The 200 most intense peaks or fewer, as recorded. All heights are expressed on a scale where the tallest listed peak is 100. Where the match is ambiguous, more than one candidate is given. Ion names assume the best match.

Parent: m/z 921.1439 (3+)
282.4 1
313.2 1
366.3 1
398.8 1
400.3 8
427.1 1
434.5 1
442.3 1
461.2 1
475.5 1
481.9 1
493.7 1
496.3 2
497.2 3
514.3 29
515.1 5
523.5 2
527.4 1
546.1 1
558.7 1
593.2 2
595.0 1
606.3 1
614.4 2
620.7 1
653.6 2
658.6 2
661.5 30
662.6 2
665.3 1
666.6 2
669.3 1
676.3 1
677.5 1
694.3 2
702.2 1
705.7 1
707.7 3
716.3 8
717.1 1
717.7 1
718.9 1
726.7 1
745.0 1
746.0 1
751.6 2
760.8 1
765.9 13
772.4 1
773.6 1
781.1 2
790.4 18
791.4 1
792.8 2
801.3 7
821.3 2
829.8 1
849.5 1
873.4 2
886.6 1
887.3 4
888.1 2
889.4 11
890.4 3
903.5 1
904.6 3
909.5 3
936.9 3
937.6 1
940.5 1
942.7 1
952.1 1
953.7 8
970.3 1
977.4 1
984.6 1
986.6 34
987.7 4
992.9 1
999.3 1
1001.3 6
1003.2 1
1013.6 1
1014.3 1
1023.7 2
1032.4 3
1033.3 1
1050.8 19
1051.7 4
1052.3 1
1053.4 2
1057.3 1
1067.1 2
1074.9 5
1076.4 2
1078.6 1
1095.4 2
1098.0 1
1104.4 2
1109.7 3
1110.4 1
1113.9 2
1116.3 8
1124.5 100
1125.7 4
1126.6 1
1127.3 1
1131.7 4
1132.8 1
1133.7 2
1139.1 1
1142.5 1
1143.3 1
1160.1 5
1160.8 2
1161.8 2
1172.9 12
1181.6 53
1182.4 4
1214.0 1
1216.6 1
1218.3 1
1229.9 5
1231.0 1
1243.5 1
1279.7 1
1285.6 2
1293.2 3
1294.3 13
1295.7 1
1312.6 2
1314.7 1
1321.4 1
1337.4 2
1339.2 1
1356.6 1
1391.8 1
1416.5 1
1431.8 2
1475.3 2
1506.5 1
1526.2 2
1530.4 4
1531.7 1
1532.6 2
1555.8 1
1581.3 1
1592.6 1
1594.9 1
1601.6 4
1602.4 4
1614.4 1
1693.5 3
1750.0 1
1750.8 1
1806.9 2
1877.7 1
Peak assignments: b21++ (1124.5), b22++ (1181.6), b19++ (986.6), y5 (661.5), y4 (514.3), b20++ (1050.8), y6 (790.4), b24++ (1294.3), b14++ (765.9), b22-H2O++ or b22-NH3++ (1172.9), y7 (889.4), y3 (400.3), b13++ (716.3), y4 M+1 (515.1), b17++ (887.3), y7 M+1 (890.4), b18++ (936.9), b9 (1032.4), y4-NH3 (497.2), y20++ (1104.4), y4-H2O (496.3), y5 M+1 (662.6), y6 M+1 (791.4), b9 M+1 (1033.3)
Putative peptide: DVLNILHNLQGDVVAGDVVEFNPQR
Confidence in the match: 0.99
Alternative assignments: nothing close
PTMs: none; Precursor mass error: -3.5 ppm; Intensity explained: 63%; Cleavages seen: 11 of 24; Taxon: Oryza sativa; Neutral mass: 2760.410 Da; Stretches of unproven order: D1-I5, L6-L9, Q10-V13, A15-D17, P23-Q24

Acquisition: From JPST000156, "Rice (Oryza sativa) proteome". Organism(s): Oryza sativa. Digested with trypsin. Spectra from LTQ Orbitrap. Expect fragment mass errors of up to 0.5 m/z.